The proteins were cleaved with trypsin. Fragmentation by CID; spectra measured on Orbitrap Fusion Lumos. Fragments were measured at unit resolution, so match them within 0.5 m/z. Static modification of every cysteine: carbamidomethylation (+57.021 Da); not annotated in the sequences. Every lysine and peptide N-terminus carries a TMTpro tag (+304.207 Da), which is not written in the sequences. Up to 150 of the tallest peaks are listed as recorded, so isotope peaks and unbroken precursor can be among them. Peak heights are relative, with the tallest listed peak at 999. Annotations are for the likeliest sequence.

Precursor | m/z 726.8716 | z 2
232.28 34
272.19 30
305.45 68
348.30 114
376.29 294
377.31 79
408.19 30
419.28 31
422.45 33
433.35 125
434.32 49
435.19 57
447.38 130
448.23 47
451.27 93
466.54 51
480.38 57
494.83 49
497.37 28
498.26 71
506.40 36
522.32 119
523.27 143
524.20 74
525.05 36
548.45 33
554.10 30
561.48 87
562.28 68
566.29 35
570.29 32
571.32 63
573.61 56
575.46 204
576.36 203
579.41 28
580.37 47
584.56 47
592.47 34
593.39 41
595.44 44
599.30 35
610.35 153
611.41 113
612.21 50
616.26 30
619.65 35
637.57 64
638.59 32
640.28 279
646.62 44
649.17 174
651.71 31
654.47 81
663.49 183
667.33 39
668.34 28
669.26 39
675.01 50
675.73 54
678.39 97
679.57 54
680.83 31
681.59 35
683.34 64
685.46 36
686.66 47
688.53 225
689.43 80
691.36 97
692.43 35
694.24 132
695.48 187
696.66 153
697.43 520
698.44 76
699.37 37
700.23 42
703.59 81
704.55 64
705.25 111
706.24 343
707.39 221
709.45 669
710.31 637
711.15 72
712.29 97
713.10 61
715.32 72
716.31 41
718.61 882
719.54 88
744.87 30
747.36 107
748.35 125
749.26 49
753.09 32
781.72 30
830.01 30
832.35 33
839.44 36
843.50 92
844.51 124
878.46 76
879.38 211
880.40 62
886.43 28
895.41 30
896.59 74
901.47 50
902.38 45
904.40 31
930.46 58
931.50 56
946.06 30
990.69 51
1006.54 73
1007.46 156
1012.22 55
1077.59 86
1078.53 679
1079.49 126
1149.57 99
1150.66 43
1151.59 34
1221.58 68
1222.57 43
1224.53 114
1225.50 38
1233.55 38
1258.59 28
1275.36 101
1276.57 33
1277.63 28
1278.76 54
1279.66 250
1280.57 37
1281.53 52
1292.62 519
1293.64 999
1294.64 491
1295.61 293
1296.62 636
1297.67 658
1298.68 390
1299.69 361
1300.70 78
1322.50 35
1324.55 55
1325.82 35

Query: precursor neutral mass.
Multiplying (m/z − 1.00728) by 2 gives a neutral mass of 1451.729 Da.

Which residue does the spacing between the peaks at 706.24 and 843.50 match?
Between the peaks lies a gap of 137.26, matching histidine (H), for which the residue mass is 137.06.

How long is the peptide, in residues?
Length: 10 residues.

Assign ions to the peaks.
523.27,y4
610.35,y5 +S
747.36,y6 +H
878.46,y7 +M
1006.54,y8 +Q
1077.59,y9 +A
376.29,b1 +A
447.38,b2 +A
575.46,b3 +Q
706.24,b4 +M
843.50,b5 +H
930.46,b6 +S
1278.76,b9 +GYQ
688.53,b4-H2O
348.30,a1
419.28,a2
678.39,a4
377.31,b1 M+1

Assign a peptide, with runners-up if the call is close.
AAQMHSGYQR [99%]

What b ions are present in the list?
b1, b2, b3, b4, b5, b6 and b9.

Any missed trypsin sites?
Zero.